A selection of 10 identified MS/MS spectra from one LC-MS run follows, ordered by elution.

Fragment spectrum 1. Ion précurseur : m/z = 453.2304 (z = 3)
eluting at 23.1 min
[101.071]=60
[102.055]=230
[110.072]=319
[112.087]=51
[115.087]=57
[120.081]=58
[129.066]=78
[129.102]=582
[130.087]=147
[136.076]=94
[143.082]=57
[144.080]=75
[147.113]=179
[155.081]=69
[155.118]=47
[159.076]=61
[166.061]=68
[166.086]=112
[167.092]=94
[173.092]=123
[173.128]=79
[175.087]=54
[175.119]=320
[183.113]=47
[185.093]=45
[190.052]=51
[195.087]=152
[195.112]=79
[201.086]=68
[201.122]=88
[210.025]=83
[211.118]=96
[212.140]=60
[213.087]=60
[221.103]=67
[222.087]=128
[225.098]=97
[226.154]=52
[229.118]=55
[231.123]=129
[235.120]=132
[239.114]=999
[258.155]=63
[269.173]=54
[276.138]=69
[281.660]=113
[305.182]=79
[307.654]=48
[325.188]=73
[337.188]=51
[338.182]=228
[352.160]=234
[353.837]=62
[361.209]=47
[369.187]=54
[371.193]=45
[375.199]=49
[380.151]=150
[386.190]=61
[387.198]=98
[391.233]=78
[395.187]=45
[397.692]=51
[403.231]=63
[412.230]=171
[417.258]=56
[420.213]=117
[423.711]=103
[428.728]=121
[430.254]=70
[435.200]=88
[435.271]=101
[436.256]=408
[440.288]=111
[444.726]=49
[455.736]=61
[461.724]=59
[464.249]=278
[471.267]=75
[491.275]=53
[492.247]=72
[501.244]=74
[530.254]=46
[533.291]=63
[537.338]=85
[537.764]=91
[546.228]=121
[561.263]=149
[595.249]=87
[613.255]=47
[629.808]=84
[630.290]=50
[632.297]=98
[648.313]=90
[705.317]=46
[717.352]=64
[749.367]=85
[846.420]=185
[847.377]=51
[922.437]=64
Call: VM[+15.9949]KHPTDLDASK
Assignment confidence: 90%
Labelled peaks:
110.072  imm H
129.102  y1-H2O
130.087  y1-NH3
147.113  y1
183.113  b2-CH4SO
305.182  y3
371.193  y10(3+)
375.199  b3
420.213  y4
423.711  y8(2+)
492.247  y9(2+)
533.291  y5
629.808  y11(2+)
648.313  y6
749.367  y7
846.420  y8

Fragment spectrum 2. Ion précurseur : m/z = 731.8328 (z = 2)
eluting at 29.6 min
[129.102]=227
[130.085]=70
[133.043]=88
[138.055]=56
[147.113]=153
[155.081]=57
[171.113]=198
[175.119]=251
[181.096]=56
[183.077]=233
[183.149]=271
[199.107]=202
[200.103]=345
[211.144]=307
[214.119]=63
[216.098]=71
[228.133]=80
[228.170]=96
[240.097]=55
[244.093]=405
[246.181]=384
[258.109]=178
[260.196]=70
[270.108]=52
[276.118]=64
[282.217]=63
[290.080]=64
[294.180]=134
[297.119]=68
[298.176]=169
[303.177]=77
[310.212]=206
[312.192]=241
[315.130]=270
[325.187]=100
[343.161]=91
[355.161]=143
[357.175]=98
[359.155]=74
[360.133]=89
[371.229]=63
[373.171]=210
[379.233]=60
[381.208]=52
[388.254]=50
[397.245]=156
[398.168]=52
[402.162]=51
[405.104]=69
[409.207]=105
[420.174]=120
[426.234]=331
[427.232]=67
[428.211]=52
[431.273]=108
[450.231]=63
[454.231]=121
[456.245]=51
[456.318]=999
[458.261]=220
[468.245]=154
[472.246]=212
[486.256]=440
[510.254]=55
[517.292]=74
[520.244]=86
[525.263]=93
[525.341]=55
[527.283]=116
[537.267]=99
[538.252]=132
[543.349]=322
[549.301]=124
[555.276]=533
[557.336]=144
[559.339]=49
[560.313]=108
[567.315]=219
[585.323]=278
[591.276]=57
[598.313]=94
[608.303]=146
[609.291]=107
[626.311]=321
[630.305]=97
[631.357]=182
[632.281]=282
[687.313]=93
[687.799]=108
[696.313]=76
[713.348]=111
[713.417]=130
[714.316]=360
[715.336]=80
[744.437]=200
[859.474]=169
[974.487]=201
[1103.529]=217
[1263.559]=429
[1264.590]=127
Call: AQC[+57.0215]EDDLAEKQR
Assignment confidence: 99%
Labelled peaks:
133.043  imm C(cam)
175.119  y1
183.077  b2-NH3
200.103  b2
303.177  y2
360.133  b3
405.104  internal-C[+57.0215]ED
431.273  y3
560.313  y4
631.357  y5
632.281  y10(2+)
687.313  y11-H2O(2+)
687.799  y11-NH3(2+)
696.313  y11(2+)
744.437  y6
974.487  y8
1103.529  y9
1263.559  y10

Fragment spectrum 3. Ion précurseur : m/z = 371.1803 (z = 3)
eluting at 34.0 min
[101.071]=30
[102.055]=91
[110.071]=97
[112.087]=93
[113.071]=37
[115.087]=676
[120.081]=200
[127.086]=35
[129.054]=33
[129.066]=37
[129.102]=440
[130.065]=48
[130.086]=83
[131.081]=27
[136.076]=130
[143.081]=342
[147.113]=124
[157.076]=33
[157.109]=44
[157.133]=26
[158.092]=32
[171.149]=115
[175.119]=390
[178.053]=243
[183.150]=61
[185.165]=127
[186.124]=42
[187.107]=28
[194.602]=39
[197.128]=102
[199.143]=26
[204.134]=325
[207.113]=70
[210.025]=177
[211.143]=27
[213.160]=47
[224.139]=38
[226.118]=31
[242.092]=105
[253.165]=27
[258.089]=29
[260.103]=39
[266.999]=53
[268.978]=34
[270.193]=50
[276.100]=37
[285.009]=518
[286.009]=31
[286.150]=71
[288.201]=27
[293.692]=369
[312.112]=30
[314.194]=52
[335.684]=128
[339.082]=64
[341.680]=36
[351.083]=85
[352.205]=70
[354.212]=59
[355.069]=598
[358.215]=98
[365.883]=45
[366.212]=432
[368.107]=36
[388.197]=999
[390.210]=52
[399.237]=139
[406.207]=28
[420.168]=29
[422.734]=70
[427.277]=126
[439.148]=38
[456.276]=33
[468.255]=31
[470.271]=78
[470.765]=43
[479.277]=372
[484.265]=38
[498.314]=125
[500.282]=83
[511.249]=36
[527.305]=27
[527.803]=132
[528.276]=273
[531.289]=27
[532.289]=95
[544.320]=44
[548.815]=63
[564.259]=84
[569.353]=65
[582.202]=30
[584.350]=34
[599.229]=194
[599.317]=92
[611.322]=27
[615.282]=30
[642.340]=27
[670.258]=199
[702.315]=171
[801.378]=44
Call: KDEGSYDLGK
Assignment confidence: 85%
Labelled peaks:
102.055  imm E
129.102  y1-H2O
130.086  y1-NH3
136.076  imm Y
147.113  y1
186.124  y2-H2O
187.107  y2-NH3
204.134  y2
226.118  b2-H2O
341.680  y6(2+)

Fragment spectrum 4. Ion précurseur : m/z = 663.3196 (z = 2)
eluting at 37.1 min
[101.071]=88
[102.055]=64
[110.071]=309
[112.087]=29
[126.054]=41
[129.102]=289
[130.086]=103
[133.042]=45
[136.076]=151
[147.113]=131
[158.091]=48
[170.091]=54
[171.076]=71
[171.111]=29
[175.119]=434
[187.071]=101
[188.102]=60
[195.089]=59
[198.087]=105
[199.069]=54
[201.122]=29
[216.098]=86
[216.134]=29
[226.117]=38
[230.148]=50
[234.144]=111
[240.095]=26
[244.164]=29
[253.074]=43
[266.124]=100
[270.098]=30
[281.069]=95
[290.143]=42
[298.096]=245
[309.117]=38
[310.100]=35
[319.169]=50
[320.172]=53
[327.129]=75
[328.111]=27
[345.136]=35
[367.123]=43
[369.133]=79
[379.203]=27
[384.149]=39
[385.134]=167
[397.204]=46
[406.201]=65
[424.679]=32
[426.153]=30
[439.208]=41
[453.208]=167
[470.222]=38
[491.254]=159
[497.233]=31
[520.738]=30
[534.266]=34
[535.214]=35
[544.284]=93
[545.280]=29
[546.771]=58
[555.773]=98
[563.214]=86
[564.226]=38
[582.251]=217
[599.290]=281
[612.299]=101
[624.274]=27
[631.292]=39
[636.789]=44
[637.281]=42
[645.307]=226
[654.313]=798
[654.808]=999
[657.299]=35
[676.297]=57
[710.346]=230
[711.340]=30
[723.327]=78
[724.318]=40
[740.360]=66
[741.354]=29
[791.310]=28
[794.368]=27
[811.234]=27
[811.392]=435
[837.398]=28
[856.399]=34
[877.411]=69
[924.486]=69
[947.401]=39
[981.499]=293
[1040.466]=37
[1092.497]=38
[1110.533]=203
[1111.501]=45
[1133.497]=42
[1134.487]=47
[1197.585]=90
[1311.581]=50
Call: QSEGLTKEYDR
Assignment confidence: 99%
Labelled peaks:
101.071  a1
102.055  imm E
112.087  imm R-NH3
136.076  imm Y
158.091  y1-NH3
171.111  internal-GL
175.119  y1
187.071  internal-EG
188.102  a2
198.087  b2-H2O
199.069  b2-NH3
216.098  b2
230.148  internal-TK
290.143  y2
327.129  b3-H2O
328.111  b3-NH3
345.136  b3
384.149  b4-H2O
385.134  b4-NH3
406.201  y6(2+)
453.208  y3
491.254  y8(2+)
497.233  b5-H2O
546.771  y9-H2O(2+)
555.773  y9(2+)
582.251  y4
599.290  y10(2+)
654.313  precursor-H2O(2+)
654.808  precursor-NH3(2+)
710.346  y5
794.368  y6-NH3
811.392  y6
856.399  b8-NH3
924.486  y7
981.499  y8
1110.533  y9
1133.497  b10-H2O
1134.487  b10-NH3
1197.585  y10

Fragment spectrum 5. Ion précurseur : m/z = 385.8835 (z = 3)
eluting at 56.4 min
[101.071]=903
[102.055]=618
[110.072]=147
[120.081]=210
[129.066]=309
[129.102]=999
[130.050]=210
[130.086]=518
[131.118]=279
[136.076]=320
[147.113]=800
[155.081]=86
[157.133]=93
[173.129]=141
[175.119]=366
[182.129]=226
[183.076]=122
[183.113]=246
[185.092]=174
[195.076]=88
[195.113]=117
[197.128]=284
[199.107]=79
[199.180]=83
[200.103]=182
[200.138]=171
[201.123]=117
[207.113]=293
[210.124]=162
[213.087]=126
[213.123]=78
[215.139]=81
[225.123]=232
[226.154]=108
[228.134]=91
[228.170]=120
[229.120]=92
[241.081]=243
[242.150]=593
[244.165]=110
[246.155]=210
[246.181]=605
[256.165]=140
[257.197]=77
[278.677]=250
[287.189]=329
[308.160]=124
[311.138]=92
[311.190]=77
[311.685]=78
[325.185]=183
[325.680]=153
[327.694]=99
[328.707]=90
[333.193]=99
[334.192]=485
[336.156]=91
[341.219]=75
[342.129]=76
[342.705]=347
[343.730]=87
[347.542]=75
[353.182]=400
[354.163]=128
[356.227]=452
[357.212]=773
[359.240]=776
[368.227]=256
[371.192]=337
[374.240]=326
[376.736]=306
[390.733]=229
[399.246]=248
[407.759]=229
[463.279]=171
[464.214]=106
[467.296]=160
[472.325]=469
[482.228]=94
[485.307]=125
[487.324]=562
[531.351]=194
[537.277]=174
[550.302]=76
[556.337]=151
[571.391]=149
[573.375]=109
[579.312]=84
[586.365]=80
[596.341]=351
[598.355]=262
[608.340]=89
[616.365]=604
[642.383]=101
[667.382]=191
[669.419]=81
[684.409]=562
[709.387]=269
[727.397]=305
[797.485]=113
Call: DPEDKVILAR
Assignment confidence: 90%
Labelled peaks:
102.055  imm E
175.119  y1
185.092  a2
195.076  b2-H2O
213.087  b2
246.155  y2
342.129  b3
347.542  y9(3+)
359.240  y3
399.246  y7-NH3(2+)
407.759  y7(2+)
463.279  y8-H2O(2+)
472.325  y4
571.391  y5
797.485  y7-NH3
Looks chimeric with: KKVEAQLQELQVK, charge 4, m/z 385.98; its peaks: y1 147.113, y2 246.181, b2 257.197, y3 374.240, b4 485.307, y4 487.324, y5 616.365

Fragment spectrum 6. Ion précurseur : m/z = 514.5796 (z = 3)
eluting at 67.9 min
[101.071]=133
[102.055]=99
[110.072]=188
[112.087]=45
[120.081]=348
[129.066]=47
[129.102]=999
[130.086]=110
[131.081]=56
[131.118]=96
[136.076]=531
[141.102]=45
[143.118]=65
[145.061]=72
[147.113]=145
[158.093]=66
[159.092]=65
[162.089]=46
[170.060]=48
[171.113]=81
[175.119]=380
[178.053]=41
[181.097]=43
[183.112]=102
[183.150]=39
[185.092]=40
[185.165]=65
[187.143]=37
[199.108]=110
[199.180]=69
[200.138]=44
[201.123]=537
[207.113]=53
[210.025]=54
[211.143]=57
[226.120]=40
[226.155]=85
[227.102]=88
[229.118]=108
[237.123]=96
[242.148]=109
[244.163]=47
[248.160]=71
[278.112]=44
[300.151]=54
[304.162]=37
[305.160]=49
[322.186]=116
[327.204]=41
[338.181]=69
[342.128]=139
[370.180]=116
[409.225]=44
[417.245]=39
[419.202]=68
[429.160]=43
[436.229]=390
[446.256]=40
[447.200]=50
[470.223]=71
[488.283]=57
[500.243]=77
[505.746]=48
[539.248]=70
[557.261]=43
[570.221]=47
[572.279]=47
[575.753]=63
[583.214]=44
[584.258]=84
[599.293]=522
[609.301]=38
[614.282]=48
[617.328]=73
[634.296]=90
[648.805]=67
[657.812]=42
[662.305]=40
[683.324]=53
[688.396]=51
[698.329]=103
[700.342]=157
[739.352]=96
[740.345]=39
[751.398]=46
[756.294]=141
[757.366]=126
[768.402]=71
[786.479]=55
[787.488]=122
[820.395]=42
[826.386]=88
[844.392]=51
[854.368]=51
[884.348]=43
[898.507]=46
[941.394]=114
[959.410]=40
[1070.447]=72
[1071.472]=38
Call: DLKPEDSGTYNFR
Assignment confidence: 99%
Labelled peaks:
102.055  imm E
112.087  imm R-NH3
120.081  imm F
136.076  imm Y
145.061  internal-SG
158.093  y1-NH3
175.119  y1
199.108  internal-PE-CO
201.123  a2
226.155  internal-KP
227.102  internal-PE
229.118  b2
278.112  internal-YN
300.151  y4(2+)
305.160  y2-NH3
322.186  y2
342.128  internal-PED
370.180  y6-H2O(2+)
419.202  y3-NH3
429.160  internal-PEDS
436.229  y3
470.223  internal-KPED
584.258  y10-H2O(2+)
599.293  y4
648.805  y11-NH3(2+)
683.324  y5-NH3
698.329  b6
700.342  y5
739.352  y6-H2O
740.345  y6-NH3
757.366  y6
826.386  y7-H2O
844.392  y7
941.394  y8-H2O
959.410  y8
1070.447  y9-H2O

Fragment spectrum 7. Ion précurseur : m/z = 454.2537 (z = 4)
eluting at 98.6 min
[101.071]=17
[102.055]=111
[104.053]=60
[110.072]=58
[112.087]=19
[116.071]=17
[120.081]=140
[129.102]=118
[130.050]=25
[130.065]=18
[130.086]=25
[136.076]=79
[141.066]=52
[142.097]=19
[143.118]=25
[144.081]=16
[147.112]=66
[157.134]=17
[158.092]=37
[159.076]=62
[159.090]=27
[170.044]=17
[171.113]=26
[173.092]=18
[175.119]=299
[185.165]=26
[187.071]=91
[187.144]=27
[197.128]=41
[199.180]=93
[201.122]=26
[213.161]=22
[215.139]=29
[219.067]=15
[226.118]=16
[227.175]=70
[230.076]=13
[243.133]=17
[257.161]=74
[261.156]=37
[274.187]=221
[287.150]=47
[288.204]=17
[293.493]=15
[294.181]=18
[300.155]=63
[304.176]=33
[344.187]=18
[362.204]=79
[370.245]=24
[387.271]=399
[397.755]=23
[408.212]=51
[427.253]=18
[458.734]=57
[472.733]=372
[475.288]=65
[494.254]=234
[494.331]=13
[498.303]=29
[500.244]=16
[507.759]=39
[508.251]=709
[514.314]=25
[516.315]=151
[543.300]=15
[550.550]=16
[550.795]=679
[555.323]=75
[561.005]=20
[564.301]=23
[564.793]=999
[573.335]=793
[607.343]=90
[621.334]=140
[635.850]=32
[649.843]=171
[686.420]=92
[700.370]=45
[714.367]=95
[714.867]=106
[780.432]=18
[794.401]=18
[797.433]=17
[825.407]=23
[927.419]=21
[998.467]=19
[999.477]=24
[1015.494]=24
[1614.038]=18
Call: FRPREEEALLGEIVR
Assignment confidence: 99%
Labelled peaks:
102.055  imm E
112.087  imm R-NH3
120.081  imm F
143.118  internal-LG-CO
144.081  b2-NH3(2+)
158.092  y1-NH3
159.076  internal-GE-CO
171.113  internal-LG
175.119  y1
185.165  internal-IV-CO
187.071  internal-GE
199.180  internal-LL-CO
213.161  internal-IV
215.139  internal-EI-CO
227.175  internal-LL
243.133  internal-EI
257.161  y2-NH3
274.187  y2
287.150  b2-NH3
300.155  internal-LGE
304.176  b2
370.245  y3-NH3
387.271  y3
408.212  b6(2+)
427.253  internal-EALL
472.733  b7(2+)
498.303  y4-H2O
508.251  b8(2+)
516.315  y4
555.323  y5-H2O
564.793  b9(2+)
573.335  y5
621.334  b10(2+)
649.843  b11(2+)
686.420  y6
714.367  b12(2+)
714.867  b12(2+) iso1
998.467  b8-NH3
1015.494  b8

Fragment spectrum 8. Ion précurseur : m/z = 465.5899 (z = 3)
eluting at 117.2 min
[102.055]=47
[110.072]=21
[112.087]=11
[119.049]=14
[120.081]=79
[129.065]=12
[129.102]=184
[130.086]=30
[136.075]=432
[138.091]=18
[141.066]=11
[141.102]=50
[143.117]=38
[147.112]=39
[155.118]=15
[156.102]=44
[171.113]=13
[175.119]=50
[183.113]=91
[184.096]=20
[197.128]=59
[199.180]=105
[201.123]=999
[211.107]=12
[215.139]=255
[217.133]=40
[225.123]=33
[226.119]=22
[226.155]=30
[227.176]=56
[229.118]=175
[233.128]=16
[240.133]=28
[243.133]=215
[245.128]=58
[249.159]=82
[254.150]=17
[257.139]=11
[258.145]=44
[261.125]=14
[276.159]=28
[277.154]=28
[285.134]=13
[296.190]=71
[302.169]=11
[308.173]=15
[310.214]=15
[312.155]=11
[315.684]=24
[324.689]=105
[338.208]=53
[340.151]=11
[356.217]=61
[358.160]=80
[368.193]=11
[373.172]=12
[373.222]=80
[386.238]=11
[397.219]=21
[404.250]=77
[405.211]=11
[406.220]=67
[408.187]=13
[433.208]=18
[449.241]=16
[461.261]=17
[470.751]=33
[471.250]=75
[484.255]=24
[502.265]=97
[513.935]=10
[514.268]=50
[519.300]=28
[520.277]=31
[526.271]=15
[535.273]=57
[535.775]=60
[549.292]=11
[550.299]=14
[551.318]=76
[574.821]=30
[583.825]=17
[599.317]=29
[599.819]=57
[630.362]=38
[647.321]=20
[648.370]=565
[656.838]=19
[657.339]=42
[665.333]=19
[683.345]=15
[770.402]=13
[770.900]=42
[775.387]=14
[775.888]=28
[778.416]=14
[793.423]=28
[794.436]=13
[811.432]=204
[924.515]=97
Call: DLELLYPFKEK
Assignment confidence: 99%
Labelled peaks:
102.055  imm E
120.081  imm F
129.102  y1-H2O
130.086  y1-NH3
136.075  imm Y
147.112  y1
199.180  internal-LL-CO
201.123  a2
211.107  b2-H2O
215.139  internal-LE-CO
217.133  internal-PF-CO
225.123  internal-LE-H2O
227.176  internal-LL
229.118  b2
233.128  internal-YP-CO
243.133  internal-LE
245.128  internal-PF
249.159  internal-LY-CO
258.145  y2-H2O
261.125  internal-YP
277.154  internal-LY
315.684  y5-H2O(2+)
324.689  y5(2+)
338.208  internal-LEL-H2O
340.151  b3-H2O
356.217  internal-LEL
358.160  b3
373.222  internal-PFK
386.238  y3-H2O
397.219  y6-H2O(2+)
404.250  y3
405.211  internal-FKE
406.220  y6(2+)
502.265  internal-PFKE
519.300  y8(2+)
551.318  y4
574.821  y9-H2O(2+)
583.825  y9(2+)
630.362  y5-H2O
648.370  y5
793.423  y6-H2O
811.432  y6
924.515  y7

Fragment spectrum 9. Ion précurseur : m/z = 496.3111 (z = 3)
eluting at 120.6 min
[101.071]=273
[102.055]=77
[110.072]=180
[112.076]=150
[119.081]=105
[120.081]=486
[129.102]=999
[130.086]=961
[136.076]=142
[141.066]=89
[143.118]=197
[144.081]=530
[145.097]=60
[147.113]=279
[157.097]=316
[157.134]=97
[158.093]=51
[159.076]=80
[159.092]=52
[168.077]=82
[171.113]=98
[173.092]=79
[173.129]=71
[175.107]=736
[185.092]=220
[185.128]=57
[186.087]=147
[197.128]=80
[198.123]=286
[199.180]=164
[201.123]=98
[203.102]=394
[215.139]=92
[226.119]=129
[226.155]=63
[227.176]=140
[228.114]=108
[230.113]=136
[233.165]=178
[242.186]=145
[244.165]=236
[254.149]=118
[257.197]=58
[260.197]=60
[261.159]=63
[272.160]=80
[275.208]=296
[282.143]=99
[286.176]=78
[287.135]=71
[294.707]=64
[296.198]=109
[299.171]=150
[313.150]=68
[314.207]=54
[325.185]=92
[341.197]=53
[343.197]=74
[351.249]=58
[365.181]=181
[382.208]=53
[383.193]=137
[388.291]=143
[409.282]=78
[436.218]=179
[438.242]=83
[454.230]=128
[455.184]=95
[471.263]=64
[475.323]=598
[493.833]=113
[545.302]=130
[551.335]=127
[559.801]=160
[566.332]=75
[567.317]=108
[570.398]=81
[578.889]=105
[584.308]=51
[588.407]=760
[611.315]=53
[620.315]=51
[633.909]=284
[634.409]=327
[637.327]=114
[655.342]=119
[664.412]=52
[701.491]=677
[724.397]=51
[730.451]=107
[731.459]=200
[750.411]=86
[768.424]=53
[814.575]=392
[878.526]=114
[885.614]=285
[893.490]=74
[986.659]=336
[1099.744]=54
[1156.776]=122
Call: TTQGLTALLLSLKK
Assignment confidence: 99%
Labelled peaks:
101.071  imm Q
129.102  y1-H2O
130.086  y1-NH3
143.118  internal-GL-CO
145.097  internal-TA-CO
147.113  y1
157.134  internal-AL-CO
158.093  internal-QG-CO
171.113  internal-GL
173.092  internal-TA
173.129  internal-LS-CO
175.107  a2
185.092  b2-H2O
185.128  internal-AL
186.087  internal-QG
197.128  internal-LT-H2O
199.180  internal-LL-CO
201.123  internal-LS
203.102  b2
215.139  internal-LT
227.176  internal-LL
230.113  internal-TQ
242.186  internal-LK
254.149  internal-GLT-H2O
257.197  y2-H2O
272.160  internal-GLT
275.208  y2
286.176  internal-LTA
287.135  internal-TQG
294.707  y5(2+)
296.198  internal-LLS-H2O
299.171  internal-QGL
313.150  b3-H2O
314.207  internal-LLS
343.197  internal-GLTA
351.249  y6(2+)
388.291  y3
475.323  y4
493.833  y9(2+)
570.398  y5-H2O
578.889  y11(2+)
584.308  b6-H2O
588.407  y5
633.909  y12-H2O(2+)
634.409  y12-H2O(2+) iso1
655.342  b7-H2O
701.491  y6
768.424  b8-H2O
814.575  y7
885.614  y8
986.659  y9
1099.744  y10

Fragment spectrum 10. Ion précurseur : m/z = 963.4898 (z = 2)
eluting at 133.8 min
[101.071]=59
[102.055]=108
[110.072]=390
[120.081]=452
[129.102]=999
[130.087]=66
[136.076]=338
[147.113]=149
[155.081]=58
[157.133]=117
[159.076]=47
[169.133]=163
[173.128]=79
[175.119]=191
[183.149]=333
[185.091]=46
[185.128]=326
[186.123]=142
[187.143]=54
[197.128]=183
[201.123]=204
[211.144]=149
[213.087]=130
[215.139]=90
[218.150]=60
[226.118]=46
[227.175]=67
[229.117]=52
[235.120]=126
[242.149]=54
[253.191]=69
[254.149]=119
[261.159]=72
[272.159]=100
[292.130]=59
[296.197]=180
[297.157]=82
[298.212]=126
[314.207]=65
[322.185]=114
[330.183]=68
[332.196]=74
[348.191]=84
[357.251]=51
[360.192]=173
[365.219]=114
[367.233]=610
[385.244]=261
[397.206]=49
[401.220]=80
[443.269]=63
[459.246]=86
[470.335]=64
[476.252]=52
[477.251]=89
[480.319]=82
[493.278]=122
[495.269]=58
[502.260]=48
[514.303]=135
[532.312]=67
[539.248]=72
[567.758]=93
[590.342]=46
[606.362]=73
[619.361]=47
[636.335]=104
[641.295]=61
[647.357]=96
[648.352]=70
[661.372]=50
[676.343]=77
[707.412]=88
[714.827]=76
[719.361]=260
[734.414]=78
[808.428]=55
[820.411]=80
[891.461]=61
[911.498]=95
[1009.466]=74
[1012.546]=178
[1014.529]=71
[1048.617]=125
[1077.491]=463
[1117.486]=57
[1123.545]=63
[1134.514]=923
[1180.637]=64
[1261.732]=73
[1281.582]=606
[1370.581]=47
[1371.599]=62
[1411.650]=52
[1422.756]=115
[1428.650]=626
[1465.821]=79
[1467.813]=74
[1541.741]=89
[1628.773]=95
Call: LALSIFFGPC[+57.0215]TPYHFR
Assignment confidence: 99%
Labelled peaks:
110.072  imm H
120.081  imm F
136.076  imm Y
155.081  internal-GP
157.133  a2
173.128  internal-LS-CO
175.119  y1
185.128  b2
201.123  internal-LS
254.149  internal-ALS-H2O
261.159  internal-IF
272.159  internal-ALS
296.197  internal-LSI-H2O
298.212  b3
314.207  internal-LSI
322.185  y2
330.183  internal-SIF-H2O
348.191  internal-SIF
357.251  a4
367.233  b4-H2O
385.244  b4
459.246  y3
480.319  b5-H2O
539.248  y8(2+)
567.758  y9(2+)
641.295  y10(2+)
714.827  y11(2+)
719.361  y5
820.411  y6
1077.491  y8
1117.486  y9-NH3
1134.514  y9
1281.582  y10
1428.650  y11
1541.741  y12
1628.773  y13

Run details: Species of origin: Mus musculus. The sample: genotype: wild type; material: lung; extract: integral membrane fraction (carbonate-extracted); time: adult. The peptides come from proteins digested with trypsin.